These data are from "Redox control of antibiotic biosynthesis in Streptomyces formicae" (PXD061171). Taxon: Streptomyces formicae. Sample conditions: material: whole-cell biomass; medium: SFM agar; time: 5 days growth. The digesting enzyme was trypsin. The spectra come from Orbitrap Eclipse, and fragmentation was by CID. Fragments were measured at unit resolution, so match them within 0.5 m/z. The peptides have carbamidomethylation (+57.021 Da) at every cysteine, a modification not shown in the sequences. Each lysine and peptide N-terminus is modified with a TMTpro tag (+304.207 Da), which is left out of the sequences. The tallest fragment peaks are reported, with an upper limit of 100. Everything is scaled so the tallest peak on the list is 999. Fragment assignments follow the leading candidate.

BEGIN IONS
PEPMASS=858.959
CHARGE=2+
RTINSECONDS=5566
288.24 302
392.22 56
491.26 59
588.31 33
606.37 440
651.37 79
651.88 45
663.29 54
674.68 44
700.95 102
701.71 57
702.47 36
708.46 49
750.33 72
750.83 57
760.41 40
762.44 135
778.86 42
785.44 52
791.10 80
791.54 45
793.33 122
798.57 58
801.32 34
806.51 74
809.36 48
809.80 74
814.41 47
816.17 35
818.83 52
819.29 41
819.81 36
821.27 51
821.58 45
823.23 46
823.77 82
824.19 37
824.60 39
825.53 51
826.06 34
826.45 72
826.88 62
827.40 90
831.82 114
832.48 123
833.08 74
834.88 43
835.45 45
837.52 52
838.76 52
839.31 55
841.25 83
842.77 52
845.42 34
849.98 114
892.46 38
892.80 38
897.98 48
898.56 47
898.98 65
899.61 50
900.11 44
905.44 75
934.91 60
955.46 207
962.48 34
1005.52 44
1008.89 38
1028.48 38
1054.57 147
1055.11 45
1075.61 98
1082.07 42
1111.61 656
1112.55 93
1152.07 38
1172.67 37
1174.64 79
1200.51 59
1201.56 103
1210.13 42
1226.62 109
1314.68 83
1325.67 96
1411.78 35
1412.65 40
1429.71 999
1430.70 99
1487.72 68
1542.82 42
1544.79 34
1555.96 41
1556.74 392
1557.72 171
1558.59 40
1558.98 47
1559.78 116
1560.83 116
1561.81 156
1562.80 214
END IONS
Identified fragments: 288.24: y2; 762.44: y6; 1111.61: y9; 1226.62: y10; 1325.67: y11; 392.22: b1; 491.26: b2; 606.37: b3; 826.45: b5; 955.46: b6; 1201.56: b8; 1314.68: b9; 1429.71: b10; 1542.82: b11; 588.31: b3-H2O; 1411.78: b10-H2O; 1054.57: y8 or b7; 849.98: prec-H2O²⁺; 1112.55: y9 isotope; 1430.70: b10 isotope
Candidates, best first:
- SVDGYEVFLDLR [high, 99%]
PTMs: only the fixed ones
Elemental formula: C72[13C]7H122N16[15N]2O24
Calculated mass: 1715.9055 Da
Bonds covered: 9 of 11
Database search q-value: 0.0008
Source protein: Aminopeptidase N (KY5_2765, A0A291Q8I6)
Protein positions: 19-30
Protein's organism: Streptomyces formicae
Observed mass: 1715.903 Da
Residues whose order the peaks leave open: G4-Y5, V7-F8